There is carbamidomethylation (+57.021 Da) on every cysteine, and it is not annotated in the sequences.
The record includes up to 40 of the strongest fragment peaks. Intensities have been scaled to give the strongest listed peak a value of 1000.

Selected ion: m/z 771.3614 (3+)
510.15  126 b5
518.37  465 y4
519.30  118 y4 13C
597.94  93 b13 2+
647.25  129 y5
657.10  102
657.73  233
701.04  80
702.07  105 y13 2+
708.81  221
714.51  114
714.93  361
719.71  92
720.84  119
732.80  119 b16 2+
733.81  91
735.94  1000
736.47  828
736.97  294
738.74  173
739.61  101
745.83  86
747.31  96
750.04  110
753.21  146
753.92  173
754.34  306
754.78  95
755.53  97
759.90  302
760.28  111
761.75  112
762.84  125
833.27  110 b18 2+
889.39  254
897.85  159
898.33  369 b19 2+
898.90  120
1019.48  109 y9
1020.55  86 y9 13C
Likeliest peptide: DGSHLANGSANGLVGNNSEPVM[Oxidation]R
Confidence: 0.90
Modified residues: oxidation on M22 | Calculated monoisotopic mass: 2311.0611 Da | Explained intensity: 23% | Cleavages seen: 7 of 22 | Precursor neutral mass: 2311.062 Da

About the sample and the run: The sample originates from Arabidopsis thaliana. Sample conditions: strain: Col-0; material: seedlings; time: 12 days growth; extract: Strep-Tactin affinity purification of TST-AGO1 complexes. Protease: trypsin. Run on Orbitrap Fusion, fragmented with CID. Fragment tolerance: 0.5 m/z.